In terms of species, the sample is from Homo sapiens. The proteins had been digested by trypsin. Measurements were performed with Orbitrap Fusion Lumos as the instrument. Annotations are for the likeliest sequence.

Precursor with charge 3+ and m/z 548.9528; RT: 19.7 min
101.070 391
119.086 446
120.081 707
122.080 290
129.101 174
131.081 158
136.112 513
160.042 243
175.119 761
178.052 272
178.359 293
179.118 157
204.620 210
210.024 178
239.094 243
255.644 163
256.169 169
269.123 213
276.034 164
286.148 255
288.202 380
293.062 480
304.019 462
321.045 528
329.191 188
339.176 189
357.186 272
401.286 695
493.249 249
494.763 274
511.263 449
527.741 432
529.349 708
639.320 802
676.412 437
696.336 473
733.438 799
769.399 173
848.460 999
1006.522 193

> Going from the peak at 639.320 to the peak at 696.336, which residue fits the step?
Measured gap 57.016 versus residue mass 57.021: a match to glycine (G).

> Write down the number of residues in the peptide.
Residue count: 15.

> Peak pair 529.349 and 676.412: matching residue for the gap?
The step is 147.063; phenylalanine (F) has residue mass 147.068 and matches it.

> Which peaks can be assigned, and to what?
175.12 = y1, 288.20 = y2, 401.29 = y3, 529.35 = y4, 676.41 = y5, 733.44 = y6, 848.46 = y7, 1006.52 = y9, 286.15 = b2, 357.19 = b3, 511.26 = b5, 639.32 = b6, 696.34 = b7, 494.76 = y9-H2O²⁺, 269.12 = b2-NH3, 339.18 = b3-H2O, 493.25 = b5-H2O, 329.19 = a3, 101.07 = Q immonium, 120.08 = F immonium

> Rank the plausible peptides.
{"ERAPGQGTN[Deamidated]GFQLLR": "secure"}

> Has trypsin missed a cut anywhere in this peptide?
No cut occurred after R2, so the count is 1.

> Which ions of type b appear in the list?
b2, b3, b5, b6 and b7.

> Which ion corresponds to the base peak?
The m/z 848.460 peak is y7, meaning the last 7 residues (NGFQLLR), charge 1+.

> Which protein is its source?
Sperm-associated antigen 11A (SPAG11A, Q6PDA7), residues 41 to 55; the same sequence is also encoded elsewhere (other genes: 1).